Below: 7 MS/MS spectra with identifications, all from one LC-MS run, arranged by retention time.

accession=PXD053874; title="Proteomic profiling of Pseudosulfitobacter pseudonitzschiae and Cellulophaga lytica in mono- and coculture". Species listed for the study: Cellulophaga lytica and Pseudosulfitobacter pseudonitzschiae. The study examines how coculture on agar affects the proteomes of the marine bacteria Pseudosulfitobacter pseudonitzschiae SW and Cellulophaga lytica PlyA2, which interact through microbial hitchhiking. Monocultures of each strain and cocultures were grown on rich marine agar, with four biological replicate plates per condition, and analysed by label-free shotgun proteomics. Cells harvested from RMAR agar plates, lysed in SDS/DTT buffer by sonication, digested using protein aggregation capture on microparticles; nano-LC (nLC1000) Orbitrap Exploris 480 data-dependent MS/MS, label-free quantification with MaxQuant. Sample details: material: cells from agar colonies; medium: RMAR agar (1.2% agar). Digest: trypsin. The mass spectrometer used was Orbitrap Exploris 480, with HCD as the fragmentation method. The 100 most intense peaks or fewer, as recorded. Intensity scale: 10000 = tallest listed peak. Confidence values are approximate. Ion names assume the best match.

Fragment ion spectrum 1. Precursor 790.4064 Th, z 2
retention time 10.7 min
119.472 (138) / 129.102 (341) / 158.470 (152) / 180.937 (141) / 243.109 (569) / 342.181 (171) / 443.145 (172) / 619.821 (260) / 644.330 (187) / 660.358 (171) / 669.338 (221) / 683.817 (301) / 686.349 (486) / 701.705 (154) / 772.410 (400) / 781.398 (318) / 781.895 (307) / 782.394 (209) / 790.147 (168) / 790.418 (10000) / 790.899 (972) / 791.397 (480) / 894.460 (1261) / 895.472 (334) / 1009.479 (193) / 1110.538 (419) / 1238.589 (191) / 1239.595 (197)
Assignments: 660.36 [y6] | 894.46 [y8] | 1009.48 [y9] | 1110.54 [y10] | 619.82 [y11(2+)] | 243.11 [b2] | 342.18 [b3] | 686.35 [b6] | 781.40 [parent-H2O(2+)] | 781.90 [parent-H2O(2+) 13C] | 782.39 [parent-H2O(2+) 13C2]
Sequence: NQVKTDPHSPGMIR
Match confidence: probable
Modifications: none | Precursor mass error: +2.9 ppm | Matched intensity: 23%

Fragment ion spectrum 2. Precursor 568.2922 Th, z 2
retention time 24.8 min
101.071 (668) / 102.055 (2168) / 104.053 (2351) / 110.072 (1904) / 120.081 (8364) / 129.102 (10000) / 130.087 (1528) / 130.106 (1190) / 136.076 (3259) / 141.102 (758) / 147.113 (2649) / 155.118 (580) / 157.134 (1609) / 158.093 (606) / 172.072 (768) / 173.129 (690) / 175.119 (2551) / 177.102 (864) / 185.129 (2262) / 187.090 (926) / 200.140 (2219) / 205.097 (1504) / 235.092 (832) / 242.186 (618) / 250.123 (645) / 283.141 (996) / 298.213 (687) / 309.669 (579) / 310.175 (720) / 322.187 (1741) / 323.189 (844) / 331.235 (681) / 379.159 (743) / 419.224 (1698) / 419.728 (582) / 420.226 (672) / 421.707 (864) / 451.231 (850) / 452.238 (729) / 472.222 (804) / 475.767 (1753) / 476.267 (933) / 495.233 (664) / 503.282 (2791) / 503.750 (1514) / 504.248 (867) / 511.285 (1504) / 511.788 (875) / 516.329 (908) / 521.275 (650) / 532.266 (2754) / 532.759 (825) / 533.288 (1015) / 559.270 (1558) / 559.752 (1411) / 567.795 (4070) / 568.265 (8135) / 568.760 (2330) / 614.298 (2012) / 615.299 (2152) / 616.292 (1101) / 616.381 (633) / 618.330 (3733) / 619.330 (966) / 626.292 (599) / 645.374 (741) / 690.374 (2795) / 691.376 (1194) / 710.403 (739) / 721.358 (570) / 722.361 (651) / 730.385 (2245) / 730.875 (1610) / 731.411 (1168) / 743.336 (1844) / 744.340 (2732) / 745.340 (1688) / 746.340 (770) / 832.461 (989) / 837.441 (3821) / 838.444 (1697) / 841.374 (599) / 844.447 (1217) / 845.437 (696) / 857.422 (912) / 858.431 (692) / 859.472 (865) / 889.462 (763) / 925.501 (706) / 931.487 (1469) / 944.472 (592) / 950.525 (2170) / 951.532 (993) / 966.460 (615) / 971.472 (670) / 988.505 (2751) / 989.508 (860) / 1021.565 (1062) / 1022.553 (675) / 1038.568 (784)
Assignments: 147.11 [y1] | 331.24 [y3] | 503.28 [y5] | 844.45 [y8] | 931.49 [y9] | 988.51 [y10] | 205.10 [b2] | 129.10 [y1-H2O] | 130.09 [y1-NH3] | 242.19 [y2-H2O] | 187.09 [b2-H2O] | 615.30 [b6-H2O] | 971.47 [b10-H2O] | 177.10 [a2] | 120.08 [immonium F] | 130.11 [y1-H2O 13C] | 989.51 [y10 13C]
Sequence: FGSNNLGDALK
Match confidence: secure
Modifications: none | Precursor mass error: +2.6 ppm | Matched intensity: 26%

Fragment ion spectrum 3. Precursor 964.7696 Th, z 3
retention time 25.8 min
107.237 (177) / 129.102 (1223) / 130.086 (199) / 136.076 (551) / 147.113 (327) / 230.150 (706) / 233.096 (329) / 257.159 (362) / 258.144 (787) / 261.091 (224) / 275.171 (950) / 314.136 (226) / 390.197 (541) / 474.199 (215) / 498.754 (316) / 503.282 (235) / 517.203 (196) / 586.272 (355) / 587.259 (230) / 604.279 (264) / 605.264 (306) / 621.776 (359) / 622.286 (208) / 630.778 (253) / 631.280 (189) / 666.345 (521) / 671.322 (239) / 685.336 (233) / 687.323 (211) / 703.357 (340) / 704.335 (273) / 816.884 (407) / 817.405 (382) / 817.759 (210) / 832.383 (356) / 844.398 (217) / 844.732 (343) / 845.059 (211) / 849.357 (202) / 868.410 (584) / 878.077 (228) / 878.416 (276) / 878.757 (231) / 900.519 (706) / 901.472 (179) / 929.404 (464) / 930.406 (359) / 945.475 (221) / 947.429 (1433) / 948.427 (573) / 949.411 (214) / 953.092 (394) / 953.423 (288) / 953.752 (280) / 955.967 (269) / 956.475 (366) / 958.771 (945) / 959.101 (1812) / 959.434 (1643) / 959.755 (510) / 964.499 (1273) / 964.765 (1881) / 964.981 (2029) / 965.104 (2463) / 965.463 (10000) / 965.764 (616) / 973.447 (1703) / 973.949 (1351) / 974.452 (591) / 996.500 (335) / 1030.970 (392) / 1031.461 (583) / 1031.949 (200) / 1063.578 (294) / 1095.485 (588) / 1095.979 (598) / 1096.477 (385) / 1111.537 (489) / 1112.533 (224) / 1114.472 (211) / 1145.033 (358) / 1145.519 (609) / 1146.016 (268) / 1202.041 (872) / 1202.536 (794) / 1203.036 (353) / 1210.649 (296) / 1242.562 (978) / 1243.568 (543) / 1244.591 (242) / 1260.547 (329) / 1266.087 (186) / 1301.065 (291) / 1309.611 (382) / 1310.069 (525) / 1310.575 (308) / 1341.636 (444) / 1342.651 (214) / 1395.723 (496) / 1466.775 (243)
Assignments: 147.11 [y1] | 275.17 [y2] | 390.20 [y3] | 503.28 [y4] | 666.35 [y5] | 868.41 [y7] | 996.50 [y8] | 498.75 [y8(2+)] | 1111.54 [y9] | 1242.56 [y10] | 1341.64 [y11] | 671.32 [y11(2+)] | 816.88 [y13(2+)] | 973.45 [y16(2+)] | 1030.97 [y17(2+)] | 1095.49 [y18(2+)] | 1145.03 [y19(2+)] | 1202.04 [y20(2+)] | 1266.09 [y21(2+)] | 844.40 [y21(3+)] | 878.08 [y22(3+)] | 261.09 [b2] | 604.28 [b5] | 703.36 [b6] | 832.38 [b7] | 947.43 [b8] | 1145.52 [b10] | 1260.55 [b11] | 630.78 [b11(2+)] | 129.10 [y1-H2O] | 130.09 [y1-NH3] | 258.14 [y2-NH3] | 586.27 [b5-H2O] | 587.26 [b5-NH3] | 685.34 [b6-H2O] | 929.40 [b8-H2O] | 621.78 [b11-H2O(2+)] | 1301.07 [b22-NH3(2+)] | 233.10 [a2] | 958.77 [parent-H2O(3+)] | 964.77 [parent(3+)] | 230.15 [int TK] | 314.14 [int DPT] | 136.08 [immonium Y] | 631.28 [b11(2+) 13C] | 844.73 [y21(3+) 13C] | 878.42 [y22(3+) 13C] | 878.76 [y22(3+) 13C2] | 930.41 [b8-H2O 13C] | 948.43 [b8 13C] | 959.10 [parent-H2O(3+) 13C] | 959.43 [parent-H2O(3+) 13C2] | 965.10 [parent(3+) 13C] | 973.95 [y16(2+) 13C] | 974.45 [y16(2+) 13C2] | 1095.98 [y18(2+) 13C] | 1096.48 [y18(2+) 13C2] | 1112.53 [y9 13C] | 1202.54 [y20(2+) 13C] | 1203.04 [y20(2+) 13C2] | 1243.57 [y10 13C] | 1342.65 [y11 13C]
Sequence: EMTKNVEDPTDYQVMDKSDYLDQK
Match confidence: secure
Modifications: none | Precursor mass error: +1.0 ppm | Matched intensity: 60%

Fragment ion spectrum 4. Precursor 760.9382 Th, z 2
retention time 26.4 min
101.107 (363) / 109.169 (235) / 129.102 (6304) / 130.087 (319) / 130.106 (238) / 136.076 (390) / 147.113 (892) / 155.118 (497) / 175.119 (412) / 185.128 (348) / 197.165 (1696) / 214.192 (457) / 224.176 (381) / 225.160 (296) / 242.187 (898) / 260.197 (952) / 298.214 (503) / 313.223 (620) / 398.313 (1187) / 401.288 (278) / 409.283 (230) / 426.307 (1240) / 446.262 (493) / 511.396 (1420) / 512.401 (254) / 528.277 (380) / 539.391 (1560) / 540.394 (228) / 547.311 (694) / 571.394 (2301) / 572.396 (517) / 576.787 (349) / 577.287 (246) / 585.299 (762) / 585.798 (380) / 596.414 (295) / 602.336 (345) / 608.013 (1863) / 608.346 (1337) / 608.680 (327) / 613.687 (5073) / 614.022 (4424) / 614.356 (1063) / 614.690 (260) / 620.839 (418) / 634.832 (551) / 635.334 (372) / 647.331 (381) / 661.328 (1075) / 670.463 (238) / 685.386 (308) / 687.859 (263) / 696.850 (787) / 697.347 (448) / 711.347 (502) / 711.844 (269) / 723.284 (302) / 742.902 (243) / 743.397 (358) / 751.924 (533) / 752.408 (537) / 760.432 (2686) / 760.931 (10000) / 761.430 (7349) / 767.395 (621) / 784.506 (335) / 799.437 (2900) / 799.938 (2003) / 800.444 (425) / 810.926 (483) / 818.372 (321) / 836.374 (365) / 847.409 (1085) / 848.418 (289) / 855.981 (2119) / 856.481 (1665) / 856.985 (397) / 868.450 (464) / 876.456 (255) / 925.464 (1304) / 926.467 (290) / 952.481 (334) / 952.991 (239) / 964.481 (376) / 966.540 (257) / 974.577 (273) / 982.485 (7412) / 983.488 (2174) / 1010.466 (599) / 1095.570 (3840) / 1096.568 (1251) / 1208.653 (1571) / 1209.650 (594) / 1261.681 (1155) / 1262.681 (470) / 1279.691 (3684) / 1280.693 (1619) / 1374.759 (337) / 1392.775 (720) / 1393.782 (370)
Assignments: 147.11 [y1] | 260.20 [y2] | 446.26 [y4] | 547.31 [y5] | 767.40 [y7] | 868.45 [y8] | 925.46 [y9] | 982.49 [y10] | 1095.57 [y11] | 1208.65 [y12] | 1279.69 [y13] | 1392.78 [y14] | 242.19 [b2] | 313.22 [b3] | 426.31 [b4] | 539.39 [b5] | 596.41 [b6] | 974.58 [b10] | 1261.68 [b13] | 1374.76 [b14] | 129.10 [y1-H2O] | 130.09 [y1-NH3] | 964.48 [y10-H2O] | 224.18 [b2-H2O] | 225.16 [b2-NH3] | 409.28 [b4-NH3] | 101.11 [a1] | 214.19 [a2] | 398.31 [a4] | 511.40 [a5] | 185.13 [int IA] | 298.21 [int IAL] | 136.08 [immonium Y] | 130.11 [y1-H2O 13C] | 512.40 [a5 13C] | 540.39 [b5 13C] | 926.47 [y9 13C] | 983.49 [y10 13C] | 1096.57 [y11 13C] | 1209.65 [y12 13C] | 1262.68 [b13 13C] | 1280.69 [y13 13C] | 1393.78 [y14 13C]
Sequence: KIALIGGTGYTGEIK
Match confidence: secure
Modifications: none | Precursor mass error: +0.6 ppm | Matched intensity: 43%

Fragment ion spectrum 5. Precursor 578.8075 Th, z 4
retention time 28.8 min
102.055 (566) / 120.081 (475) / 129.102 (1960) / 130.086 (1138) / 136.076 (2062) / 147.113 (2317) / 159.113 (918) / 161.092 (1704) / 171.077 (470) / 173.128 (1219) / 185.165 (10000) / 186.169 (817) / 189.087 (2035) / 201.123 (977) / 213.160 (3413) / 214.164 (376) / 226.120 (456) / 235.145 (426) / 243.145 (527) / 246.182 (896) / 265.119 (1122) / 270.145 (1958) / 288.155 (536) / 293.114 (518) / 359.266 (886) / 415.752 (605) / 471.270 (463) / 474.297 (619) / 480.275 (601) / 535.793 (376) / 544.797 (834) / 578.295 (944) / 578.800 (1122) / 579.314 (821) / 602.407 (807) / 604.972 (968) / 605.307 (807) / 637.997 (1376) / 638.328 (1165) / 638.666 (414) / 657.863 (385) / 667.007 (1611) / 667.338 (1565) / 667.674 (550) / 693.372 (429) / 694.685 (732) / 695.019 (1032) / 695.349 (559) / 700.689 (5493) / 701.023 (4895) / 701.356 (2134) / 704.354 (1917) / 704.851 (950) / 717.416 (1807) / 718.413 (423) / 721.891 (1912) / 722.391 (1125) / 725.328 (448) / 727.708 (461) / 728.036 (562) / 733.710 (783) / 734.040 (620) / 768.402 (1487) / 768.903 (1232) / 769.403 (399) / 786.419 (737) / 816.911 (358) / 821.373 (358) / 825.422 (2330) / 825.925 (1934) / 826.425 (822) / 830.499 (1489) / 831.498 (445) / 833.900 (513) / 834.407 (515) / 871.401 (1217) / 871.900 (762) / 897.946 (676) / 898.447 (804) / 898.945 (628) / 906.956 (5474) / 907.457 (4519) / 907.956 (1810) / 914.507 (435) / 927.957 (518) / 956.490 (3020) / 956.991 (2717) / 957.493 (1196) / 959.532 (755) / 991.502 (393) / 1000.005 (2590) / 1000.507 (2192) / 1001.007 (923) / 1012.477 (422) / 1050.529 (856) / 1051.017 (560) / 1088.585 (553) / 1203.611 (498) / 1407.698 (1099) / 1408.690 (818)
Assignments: 147.11 [y1] | 246.18 [y2] | 359.27 [y3] | 474.30 [y4] | 717.42 [y6] | 830.50 [y7] | 415.75 [y7(2+)] | 480.28 [y8(2+)] | 1088.59 [y9] | 544.80 [y9(2+)] | 1203.61 [y10] | 1407.70 [y12] | 704.35 [y12(2+)] | 768.40 [y13(2+)] | 825.42 [y14(2+)] | 906.96 [y15(2+)] | 604.97 [y15(3+)] | 956.49 [y16(2+)] | 638.00 [y16(3+)] | 1000.01 [y17(2+)] | 667.01 [y17(3+)] | 1050.53 [y18(2+)] | 700.69 [y18(3+)] | 733.71 [y19(3+)] | 213.16 [b2] | 129.10 [y1-H2O] | 130.09 [y1-NH3] | 471.27 [y8-H2O(2+)] | 535.79 [y9-H2O(2+)] | 816.91 [y14-NH3(2+)] | 897.95 [y15-H2O(2+)] | 991.50 [y17-NH3(2+)] | 185.17 [a2] | 161.09 [int TS-CO] | 171.08 [int TS-H2O] | 173.13 [int VT-CO] | 189.09 [int TS] | 201.12 [int VT] | 243.15 [int NK] | 270.15 [int VTS-H2O] | 288.16 [int VTS] | 102.06 [immonium E] | 120.08 [immonium F] | 136.08 [immonium Y] | 186.17 [a2 13C] | 214.16 [b2 13C] | 605.31 [y15(3+) 13C] | 638.33 [y16(3+) 13C] | 638.67 [y16(3+) 13C2] | 667.34 [y17(3+) 13C] | 667.67 [y17(3+) 13C2] | 701.02 [y18(3+) 13C] | 701.36 [y18(3+) 13C2] | 704.85 [y12(2+) 13C] | 718.41 [y6 13C] | 734.04 [y19(3+) 13C] | 768.90 [y13(2+) 13C] | 769.40 [y13(2+) 13C2] | 825.93 [y14(2+) 13C] | 826.43 [y14(2+) 13C2] | 831.50 [y7 13C] | 898.45 [y15-H2O(2+) 13C] | 898.95 [y15-H2O(2+) 13C2] | 907.46 [y15(2+) 13C] | 907.96 [y15(2+) 13C2] | 956.99 [y16(2+) 13C] | 957.49 [y16(2+) 13C2] | 1000.51 [y17(2+) 13C] | 1001.01 [y17(2+) 13C2] | 1408.69 [y12 13C]
Sequence: IVTSVYNKGFDEELDKDIVK
Match confidence: secure
Modifications: none | Precursor mass error: +2.7 ppm | Matched intensity: 83%

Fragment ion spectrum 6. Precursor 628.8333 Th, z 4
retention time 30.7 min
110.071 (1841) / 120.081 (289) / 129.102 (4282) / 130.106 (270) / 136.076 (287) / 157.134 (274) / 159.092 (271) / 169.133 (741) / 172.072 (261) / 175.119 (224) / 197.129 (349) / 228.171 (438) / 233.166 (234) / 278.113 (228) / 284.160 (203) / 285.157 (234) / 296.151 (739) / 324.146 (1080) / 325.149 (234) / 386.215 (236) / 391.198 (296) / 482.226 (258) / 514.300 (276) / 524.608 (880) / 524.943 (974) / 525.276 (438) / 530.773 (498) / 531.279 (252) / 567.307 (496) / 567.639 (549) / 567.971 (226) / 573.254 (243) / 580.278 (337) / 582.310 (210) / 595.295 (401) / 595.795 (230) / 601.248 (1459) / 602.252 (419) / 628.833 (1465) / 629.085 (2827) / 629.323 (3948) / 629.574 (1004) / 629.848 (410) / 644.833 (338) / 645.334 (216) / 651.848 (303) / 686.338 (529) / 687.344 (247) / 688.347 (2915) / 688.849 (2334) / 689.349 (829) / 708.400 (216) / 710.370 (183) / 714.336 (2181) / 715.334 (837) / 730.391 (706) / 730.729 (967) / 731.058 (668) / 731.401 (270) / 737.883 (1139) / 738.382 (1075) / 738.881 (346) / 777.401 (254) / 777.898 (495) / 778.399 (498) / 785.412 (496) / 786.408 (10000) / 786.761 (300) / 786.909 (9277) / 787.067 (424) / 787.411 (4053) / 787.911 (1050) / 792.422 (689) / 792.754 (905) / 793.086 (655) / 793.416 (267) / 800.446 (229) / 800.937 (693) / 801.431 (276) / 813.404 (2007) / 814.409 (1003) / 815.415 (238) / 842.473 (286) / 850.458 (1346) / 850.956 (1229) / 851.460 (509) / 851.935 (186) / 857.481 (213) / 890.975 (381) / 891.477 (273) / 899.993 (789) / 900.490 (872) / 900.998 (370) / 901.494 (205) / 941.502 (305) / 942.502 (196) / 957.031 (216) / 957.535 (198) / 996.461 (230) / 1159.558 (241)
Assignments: 175.12 [y1] | 386.22 [y3] | 530.77 [y8(2+)] | 595.30 [y9(2+)] | 644.83 [y10(2+)] | 688.35 [y11(2+)] | 737.88 [y12(2+)] | 786.41 [y13(2+)] | 524.61 [y13(3+)] | 850.46 [y14(2+)] | 567.31 [y14(3+)] | 899.99 [y15(2+)] | 730.39 [y19(3+)] | 792.42 [y20(3+)] | 324.15 [b2] | 601.25 [b5] | 714.34 [b6] | 813.40 [b7] | 941.50 [b8] | 582.31 [y5-NH3] | 710.37 [y6-NH3] | 777.40 [y13-H2O(2+)] | 777.90 [y13-NH3(2+)] | 296.15 [a2] | 573.25 [a5] | 686.34 [a6] | 785.41 [a7] | 628.83 [parent(4+)] | 169.13 [int PV-CO] | 197.13 [int PV] | 228.17 [int VK] | 278.11 [int GGY] | 284.16 [int PVS] | 391.20 [int GGYI] | 110.07 [immonium H] | 120.08 [immonium F] | 136.08 [immonium Y] | 159.09 [immonium W] | 325.15 [b2 13C] | 524.94 [y13(3+) 13C] | 525.28 [y13(3+) 13C2] | 531.28 [y8(2+) 13C] | 567.64 [y14(3+) 13C] | 567.97 [y14(3+) 13C2] | 595.80 [y9(2+) 13C] | 602.25 [b5 13C] | 629.09 [parent(4+) 13C] | 645.33 [y10(2+) 13C] | 687.34 [a6 13C] | 688.85 [y11(2+) 13C] | 689.35 [y11(2+) 13C2] | 715.33 [b6 13C] | 730.73 [y19(3+) 13C] | 731.06 [y19(3+) 13C2] | 738.38 [y12(2+) 13C] | 738.88 [y12(2+) 13C2] | 778.40 [y13-NH3(2+) 13C] | 786.91 [y13(2+) 13C] | 787.41 [y13(2+) 13C2] | 787.91 [y13(2+) 13C3] | 792.75 [y20(3+) 13C] | 793.09 [y20(3+) 13C2] | 793.42 [y20(3+) 13C3] | 814.41 [b7 13C] | 815.42 [b7 13C2] | 850.96 [y14(2+) 13C] | 851.46 [y14(2+) 13C2] | 900.49 [y15(2+) 13C] | 901.00 [y15(2+) 13C2] | 901.49 [y15(2+) 13C3] | 942.50 [b8 13C]
Sequence: HWGGYIVKPVSVEFWQGRPNR
Match confidence: secure
Modifications: none | Precursor mass error: +4.7 ppm | Matched intensity: 81%

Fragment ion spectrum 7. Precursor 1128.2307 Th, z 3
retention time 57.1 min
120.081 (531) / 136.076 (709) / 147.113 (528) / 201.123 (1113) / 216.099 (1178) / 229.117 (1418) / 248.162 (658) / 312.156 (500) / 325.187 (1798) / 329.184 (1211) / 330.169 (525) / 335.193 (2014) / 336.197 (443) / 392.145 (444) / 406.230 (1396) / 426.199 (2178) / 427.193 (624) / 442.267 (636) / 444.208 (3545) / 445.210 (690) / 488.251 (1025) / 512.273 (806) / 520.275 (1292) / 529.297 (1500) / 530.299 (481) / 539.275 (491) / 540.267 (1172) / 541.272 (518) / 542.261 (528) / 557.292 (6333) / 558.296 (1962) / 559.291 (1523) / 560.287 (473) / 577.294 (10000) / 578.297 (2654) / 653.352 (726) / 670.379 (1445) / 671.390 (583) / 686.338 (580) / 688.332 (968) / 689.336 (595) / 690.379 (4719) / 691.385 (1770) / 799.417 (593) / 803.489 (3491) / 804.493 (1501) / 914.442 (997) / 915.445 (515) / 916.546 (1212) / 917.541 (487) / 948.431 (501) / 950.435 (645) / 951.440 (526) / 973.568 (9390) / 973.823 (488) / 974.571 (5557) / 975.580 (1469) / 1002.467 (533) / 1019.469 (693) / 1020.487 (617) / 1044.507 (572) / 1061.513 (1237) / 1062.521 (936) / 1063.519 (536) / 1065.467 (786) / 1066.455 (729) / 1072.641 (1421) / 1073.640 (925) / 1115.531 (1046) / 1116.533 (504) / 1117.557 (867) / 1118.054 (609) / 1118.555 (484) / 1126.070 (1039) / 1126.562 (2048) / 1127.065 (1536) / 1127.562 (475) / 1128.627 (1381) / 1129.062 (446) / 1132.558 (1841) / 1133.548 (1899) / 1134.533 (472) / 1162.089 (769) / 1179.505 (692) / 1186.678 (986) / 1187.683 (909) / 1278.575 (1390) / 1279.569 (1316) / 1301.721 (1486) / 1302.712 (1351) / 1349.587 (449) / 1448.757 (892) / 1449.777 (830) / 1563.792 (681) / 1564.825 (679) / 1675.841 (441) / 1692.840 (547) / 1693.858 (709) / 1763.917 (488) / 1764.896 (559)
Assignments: 147.11 [y1] | 248.16 [y2] | 335.19 [y3] | 406.23 [y4] | 520.28 [y5] | 577.29 [y6] | 690.38 [y7] | 916.55 [y9] | 973.57 [y10] | 1072.64 [y11] | 1186.68 [y12] | 1301.72 [y13] | 1448.76 [y14] | 1563.79 [y15] | 1692.84 [y16] | 1126.07 [y21(2+)] | 229.12 [b2] | 330.17 [b3] | 444.21 [b4] | 557.29 [b5] | 670.38 [b6] | 799.42 [b7] | 914.44 [b8] | 1061.51 [b9] | 1132.56 [b10] | 559.29 [y6-H2O] | 1675.84 [y16-NH3] | 1117.56 [y21-NH3(2+)] | 312.16 [b3-H2O] | 426.20 [b4-H2O] | 539.28 [b5-H2O] | 540.27 [b5-NH3] | 653.35 [b6-NH3] | 1115.53 [b10-NH3] | 201.12 [a2] | 529.30 [a5] | 216.10 [int TN] | 325.19 [int PLN] | 329.18 [int ITN] | 392.15 [int EDF] | 442.27 [int ITNI] | 488.25 [int PLNY] | 688.33 [int PLNYAE] | 120.08 [immonium F] | 136.08 [immonium Y] | 336.20 [y3 13C] | 445.21 [b4 13C] | 530.30 [a5 13C] | 541.27 [b5-NH3 13C] | 558.30 [b5 13C] | 578.30 [y6 13C] | 689.34 [int PLNYAE 13C] | 691.39 [y7 13C] | 915.45 [b8 13C] | 974.57 [y10 13C] | 975.58 [y10 13C2] | 1062.52 [b9 13C] | 1063.52 [b9 13C2] | 1073.64 [y11 13C] | 1116.53 [b10-NH3 13C] | 1118.05 [y21-NH3(2+) 13C] | 1118.56 [y21-NH3(2+) 13C2] | 1126.56 [y21(2+) 13C] | 1127.07 [y21(2+) 13C2] | 1127.56 [y21(2+) 13C3] | 1187.68 [y12 13C] | 1693.86 [y16 13C]
Sequence: DITNIIEDFAPLNYAEDFDNVGLLIGNASTK
Match confidence: secure
Modifications: none | Precursor mass error: +2.6 ppm | Matched intensity: 79%